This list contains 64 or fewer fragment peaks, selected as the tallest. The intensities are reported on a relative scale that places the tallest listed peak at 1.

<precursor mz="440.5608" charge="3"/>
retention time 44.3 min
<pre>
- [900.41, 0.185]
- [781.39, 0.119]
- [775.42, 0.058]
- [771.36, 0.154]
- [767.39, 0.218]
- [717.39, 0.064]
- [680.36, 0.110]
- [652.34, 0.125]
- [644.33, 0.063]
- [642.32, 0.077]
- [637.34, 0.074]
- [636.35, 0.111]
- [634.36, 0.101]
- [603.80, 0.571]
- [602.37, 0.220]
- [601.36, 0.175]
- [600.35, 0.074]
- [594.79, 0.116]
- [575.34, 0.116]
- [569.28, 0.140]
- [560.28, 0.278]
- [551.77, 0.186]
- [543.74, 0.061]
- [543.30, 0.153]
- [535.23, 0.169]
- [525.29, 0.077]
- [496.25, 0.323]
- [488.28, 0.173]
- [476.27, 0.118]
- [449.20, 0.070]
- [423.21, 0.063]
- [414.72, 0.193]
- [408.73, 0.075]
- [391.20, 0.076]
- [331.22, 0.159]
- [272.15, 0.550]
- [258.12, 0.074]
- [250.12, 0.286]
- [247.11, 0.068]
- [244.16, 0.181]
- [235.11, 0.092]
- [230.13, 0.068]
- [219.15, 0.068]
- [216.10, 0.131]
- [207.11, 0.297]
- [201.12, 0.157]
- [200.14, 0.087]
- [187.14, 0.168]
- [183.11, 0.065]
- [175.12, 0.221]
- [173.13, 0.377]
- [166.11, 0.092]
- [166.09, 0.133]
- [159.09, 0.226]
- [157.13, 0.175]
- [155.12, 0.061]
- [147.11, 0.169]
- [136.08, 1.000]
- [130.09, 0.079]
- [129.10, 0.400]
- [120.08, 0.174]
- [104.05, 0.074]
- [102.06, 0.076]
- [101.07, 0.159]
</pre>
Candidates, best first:
  LSQYGIDPDRR (prob. 99%)
Modified residues: none | Formula: C56H90N18O19 | Theoretical neutral mass: 1318.6630 Da | Bonds covered: 7 of 10 | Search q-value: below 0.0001 | Organism: Bacteroides intestinalis
Fragment assignments: Q immonium (101.07) | Y immonium (136.08) | y2++ (166.11) | a2+ (173.13) | y1+ (175.12) | b2-H2O+ (183.11) | b2+ (201.12) | int SQ (216.10) | y4++ (272.15) | y2+ (331.22) | y7++ (414.72) | int YGID (449.20) | y8++ (496.25) | y4-H2O+ (525.29) | y4+ (543.30) | y9-NH3++ (551.77) | y9++ (560.28) | y10-H2O++ (594.79) | y10++ (603.80)

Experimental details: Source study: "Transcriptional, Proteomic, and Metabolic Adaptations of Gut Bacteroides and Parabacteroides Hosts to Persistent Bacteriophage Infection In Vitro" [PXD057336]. The digest was prepared with trypsin. Instrument and fragmentation method: Orbitrap Exploris 480, HCD.